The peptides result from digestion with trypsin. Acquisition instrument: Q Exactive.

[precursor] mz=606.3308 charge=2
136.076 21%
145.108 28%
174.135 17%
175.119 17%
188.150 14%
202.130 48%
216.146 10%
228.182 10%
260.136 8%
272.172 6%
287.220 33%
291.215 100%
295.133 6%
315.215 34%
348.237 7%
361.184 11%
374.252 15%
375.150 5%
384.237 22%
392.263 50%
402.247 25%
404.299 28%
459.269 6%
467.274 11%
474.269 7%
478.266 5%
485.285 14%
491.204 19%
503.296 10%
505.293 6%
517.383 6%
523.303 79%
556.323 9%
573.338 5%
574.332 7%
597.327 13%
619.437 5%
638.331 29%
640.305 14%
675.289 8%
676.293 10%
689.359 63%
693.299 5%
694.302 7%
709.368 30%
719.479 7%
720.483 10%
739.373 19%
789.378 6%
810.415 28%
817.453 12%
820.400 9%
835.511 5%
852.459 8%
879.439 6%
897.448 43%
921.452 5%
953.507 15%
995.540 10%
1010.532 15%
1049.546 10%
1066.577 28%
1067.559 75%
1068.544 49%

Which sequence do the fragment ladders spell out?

Precursor m/z = 606.3308, charge = 2+, neutral mass = 1210.647 Da.

y series, C-terminal end first, starting from the mass of water plus a proton (19.018):
y1 291.215: +272.197 = K(+144.10)
y2 392.263: +101.048 = T
y3 523.303: +131.040 = M
y4 638.331: +115.028 = D
y5 709.368: +71.037 = A
y6 810.415: +101.047 = T
y7 897.448: +87.033 = S
y8 1010.532: +113.084 = L/I
Last y -> MH+ (whole peptide): 201.12 = G with the terminal +144.10

Starting from a proton (1.007), the b series reads from the N-terminus:
b1 202.130: +201.123 = G with the terminal +144.10
b2 315.215: +113.085 = L/I
b3 402.247: +87.032 = S
b4 503.296: +101.049 = T
b5 574.332: +71.036 = A
b6 689.359: +115.027 = D
b7 820.400: +131.041 = M
b8 921.452: +101.052 = T
MH+ less water exceeds the last b ion by 272.19, corresponding to K(+144.10)

(itraq4)-GLSTADMTK(itraq4), calculated mass 1210.647 Da, is the peptide that was matched. The steps do not tell L from I, so the letters chosen there are not shown by the ladders.

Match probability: 0.99
Explained peaks: 145.108 whole tag, 174.135 a1+, 202.130 b1+, 287.220 a2+, 291.215 y1+, 315.215 b2+, 374.252 a3+, 375.150 internal STAD, 384.237 b3-H2O+, 392.263 y2+, 402.247 b3+, 485.285 b4-H2O+, 503.296 b4+, 505.293 y3-H2O+, 523.303 y3+, 556.323 b5-H2O+, 574.332 b5+, 597.327 prec-H2O++, 638.331 y4+, 689.359 b6+, 709.368 y5+, 810.415 y6+, 820.400 b7+, 879.439 y7-H2O+, 897.448 y7+, 921.452 b8+, 1010.532 y8+